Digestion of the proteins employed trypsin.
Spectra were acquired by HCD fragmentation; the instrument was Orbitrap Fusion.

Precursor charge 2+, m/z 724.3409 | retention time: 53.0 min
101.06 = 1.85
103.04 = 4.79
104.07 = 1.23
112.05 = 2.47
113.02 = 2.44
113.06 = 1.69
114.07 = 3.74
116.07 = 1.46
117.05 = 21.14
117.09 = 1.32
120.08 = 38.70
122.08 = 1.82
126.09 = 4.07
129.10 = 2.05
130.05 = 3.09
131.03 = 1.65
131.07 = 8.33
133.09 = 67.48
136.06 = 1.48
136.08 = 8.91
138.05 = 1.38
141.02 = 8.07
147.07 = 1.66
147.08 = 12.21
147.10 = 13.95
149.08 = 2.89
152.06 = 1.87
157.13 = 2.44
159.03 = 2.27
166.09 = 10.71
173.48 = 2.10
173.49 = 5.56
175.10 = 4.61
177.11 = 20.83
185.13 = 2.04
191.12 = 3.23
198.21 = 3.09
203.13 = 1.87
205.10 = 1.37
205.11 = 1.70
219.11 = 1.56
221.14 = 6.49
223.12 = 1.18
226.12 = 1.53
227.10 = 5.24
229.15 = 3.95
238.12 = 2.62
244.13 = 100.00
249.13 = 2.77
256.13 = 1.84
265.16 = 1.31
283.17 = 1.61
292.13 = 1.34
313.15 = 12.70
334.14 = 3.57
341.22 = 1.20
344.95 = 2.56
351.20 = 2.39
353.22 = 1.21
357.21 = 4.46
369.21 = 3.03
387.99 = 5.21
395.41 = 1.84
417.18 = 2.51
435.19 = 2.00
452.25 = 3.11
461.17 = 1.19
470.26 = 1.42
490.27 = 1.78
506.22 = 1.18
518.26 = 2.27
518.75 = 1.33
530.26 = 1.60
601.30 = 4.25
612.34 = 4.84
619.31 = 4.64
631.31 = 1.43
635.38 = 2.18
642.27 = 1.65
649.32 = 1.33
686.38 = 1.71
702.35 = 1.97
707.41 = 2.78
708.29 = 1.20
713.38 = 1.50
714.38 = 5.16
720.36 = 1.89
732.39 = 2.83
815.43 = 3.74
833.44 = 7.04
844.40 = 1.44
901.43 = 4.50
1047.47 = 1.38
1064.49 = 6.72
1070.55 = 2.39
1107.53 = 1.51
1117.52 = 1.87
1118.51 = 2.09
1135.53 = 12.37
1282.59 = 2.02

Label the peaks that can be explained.
120.08 F immonium; 136.08 Y immonium; 166.09 y1; 226.12 b2-H2O; 227.10 b2-NH3; 244.13 b2; 292.13 internal GYA; 313.15 y2; 357.21 b3; 844.40 b7; 901.43 b8; 1047.47 b9-NH3; 1064.49 b9; 1107.53 a10; 1117.52 b10-H2O; 1118.51 b10-NH3; 1135.53 b10; 1282.59 b11

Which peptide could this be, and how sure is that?
DKITQEEGYAFF [99%]